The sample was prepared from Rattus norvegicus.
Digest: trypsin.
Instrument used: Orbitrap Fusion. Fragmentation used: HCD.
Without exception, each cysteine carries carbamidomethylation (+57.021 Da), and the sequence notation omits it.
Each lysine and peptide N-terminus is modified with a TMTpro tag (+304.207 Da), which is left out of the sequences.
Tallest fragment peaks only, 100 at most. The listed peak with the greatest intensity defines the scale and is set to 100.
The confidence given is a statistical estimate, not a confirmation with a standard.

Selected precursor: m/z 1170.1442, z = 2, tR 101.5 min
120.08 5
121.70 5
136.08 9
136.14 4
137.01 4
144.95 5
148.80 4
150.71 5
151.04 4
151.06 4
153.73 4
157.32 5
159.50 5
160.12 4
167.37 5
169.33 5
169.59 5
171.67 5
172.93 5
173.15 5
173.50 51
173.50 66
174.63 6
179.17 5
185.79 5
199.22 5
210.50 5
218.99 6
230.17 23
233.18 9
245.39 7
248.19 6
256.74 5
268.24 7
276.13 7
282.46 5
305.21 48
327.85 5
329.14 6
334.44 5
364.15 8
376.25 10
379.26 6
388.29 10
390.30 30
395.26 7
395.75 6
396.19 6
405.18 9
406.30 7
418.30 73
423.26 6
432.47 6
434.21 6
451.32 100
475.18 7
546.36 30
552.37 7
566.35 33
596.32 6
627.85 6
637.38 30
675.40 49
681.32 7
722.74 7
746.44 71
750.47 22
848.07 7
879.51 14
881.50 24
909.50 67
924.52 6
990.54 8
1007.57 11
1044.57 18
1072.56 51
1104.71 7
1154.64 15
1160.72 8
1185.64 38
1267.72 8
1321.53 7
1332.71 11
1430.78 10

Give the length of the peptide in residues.
Length: 14 residues.

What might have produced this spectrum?
  LQEAYYIFQELADK - confident

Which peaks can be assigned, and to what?
120.08  imm. F
136.08  imm. Y
276.13  int. FQ
305.21  tag ion
329.14  int. QEA
364.15  int. EAY
390.30  a1
405.18  int. FQE
418.30  b1
451.32  y1
546.36  b2
566.35  y2
637.38  y3
675.40  b3
746.44  b4
750.47  y4
879.51  y5
881.50  a5
909.50  b5
990.54  y6-NH3
1007.57  y6
1044.57  a6
1072.56  b6
1154.64  y7
1185.64  b7
1267.72  y8
1332.71  b8
1430.78  y9

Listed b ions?
b1, b2, b3, b4, b5, b6, b7 and b8.

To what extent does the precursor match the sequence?
Error in ppm: +1.4 (calculated m/z 1170.1426).

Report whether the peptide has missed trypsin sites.
No, none.

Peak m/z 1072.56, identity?
For m/z 1072.56, the assignment is b6: the first 6 residues (LQEAYY), charge 1+.